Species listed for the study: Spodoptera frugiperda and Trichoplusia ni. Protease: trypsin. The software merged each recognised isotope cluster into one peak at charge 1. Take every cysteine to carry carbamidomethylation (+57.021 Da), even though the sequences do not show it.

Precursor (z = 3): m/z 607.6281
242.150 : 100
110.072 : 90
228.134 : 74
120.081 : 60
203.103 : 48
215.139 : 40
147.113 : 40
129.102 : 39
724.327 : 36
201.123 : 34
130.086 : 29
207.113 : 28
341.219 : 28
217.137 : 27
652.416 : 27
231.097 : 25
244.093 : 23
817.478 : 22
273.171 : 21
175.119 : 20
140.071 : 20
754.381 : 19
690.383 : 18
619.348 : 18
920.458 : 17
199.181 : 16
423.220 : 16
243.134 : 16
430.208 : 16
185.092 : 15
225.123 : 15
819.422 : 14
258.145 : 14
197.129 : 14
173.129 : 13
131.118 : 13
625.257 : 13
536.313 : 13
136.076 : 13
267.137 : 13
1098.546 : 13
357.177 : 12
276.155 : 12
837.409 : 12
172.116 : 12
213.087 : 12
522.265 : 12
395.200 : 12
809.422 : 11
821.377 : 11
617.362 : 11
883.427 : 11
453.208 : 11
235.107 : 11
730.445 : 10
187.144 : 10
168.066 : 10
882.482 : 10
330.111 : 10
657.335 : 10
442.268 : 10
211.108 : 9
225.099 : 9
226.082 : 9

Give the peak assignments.
147.113 y1 +K, 276.155 y2 +E, 423.220 y3 +F, 536.313 y4 +L, 754.381 y6 +AM[Oxidation], 883.427 y7 +E, 522.265 b5, 724.327 b7 +SD, 837.409 b8 +I, 130.086 y1-NH3, 258.145 y2-H2O, 619.348 y5-CH4SO, 690.383 y6-CH4SO, 819.422 y7-CH4SO, 920.458 b9-H2O, 129.102 a2, 453.208 internal-DLHS, 110.072 imm(H), 120.081 imm(F)

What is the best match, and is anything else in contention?
VGDLHSDITEAM[Oxidation]LFEK 0.99

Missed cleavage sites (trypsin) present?
It has none.